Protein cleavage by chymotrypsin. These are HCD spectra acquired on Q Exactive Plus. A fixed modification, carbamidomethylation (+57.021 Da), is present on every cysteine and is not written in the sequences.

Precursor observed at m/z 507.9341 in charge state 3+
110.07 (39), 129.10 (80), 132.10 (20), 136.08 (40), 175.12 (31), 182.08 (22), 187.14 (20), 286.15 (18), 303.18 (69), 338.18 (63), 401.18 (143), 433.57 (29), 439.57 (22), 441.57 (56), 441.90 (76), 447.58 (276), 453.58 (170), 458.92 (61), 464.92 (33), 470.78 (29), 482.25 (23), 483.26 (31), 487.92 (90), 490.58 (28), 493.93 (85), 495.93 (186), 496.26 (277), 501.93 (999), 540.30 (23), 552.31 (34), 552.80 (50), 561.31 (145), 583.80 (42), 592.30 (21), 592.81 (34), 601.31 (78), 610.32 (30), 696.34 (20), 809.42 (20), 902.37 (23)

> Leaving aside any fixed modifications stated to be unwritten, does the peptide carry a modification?
No, nothing to report.

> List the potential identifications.
ERDRRISGVDRY
Reliability: very strong

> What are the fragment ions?
ion	m/z
y1	182.08
y2	338.18
y6	696.34
y7	809.42
y8(2+)	483.26
y9(2+)	561.31
y11(3+)	464.92
b2	286.15
b3	401.18
b10(2+)	592.81
y9-H2O(2+)	552.31
y9-NH3(2+)	552.80
y10-NH3(2+)	610.32
b10-H2O(2+)	583.80
precursor-H2O(3+)	501.93
imm Y	136.08